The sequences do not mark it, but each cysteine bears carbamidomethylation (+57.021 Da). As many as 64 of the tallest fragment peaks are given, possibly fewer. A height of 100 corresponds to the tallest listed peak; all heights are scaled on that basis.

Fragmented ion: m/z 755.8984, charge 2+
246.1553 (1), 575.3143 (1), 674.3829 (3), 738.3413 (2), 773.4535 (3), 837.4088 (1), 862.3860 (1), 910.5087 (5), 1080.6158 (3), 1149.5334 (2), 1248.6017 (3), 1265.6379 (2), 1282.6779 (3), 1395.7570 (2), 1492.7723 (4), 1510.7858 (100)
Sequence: DLSDGIHVVK(hib)DAR, probability 85%
Precursor mass error: +2.3 ppm
Share of listed intensity explained: 95%
Backbone bonds with an ion: 8 of 12
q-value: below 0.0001
Source protein: Cytoskeleton-associated protein 4 (Ckap4, Q8BMK4)
Location: 193-205
Taxon: Mus musculus
Peaks accounted for:
- 246.1553: y_2
- 575.3143: y_4
- 674.3829: y_5
- 738.3413: b_7
- 773.4535: y_6
- 837.4088: b_8
- 910.5087: y_7
- 1080.6158: y_9
- 1248.6017: b_11-NH3
- 1265.6379: b_11
- 1282.6779: y_11
- 1395.7570: y_12
- 1510.7858: parent

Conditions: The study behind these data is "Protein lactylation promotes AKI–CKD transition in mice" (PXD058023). Source species: Mus musculus. Sample conditions: material: kidney. Protein cleavage by trypsin. Acquisition instrument: timsTOF Pro. Fragments with a clear isotope pattern were recalculated as singly charged ions.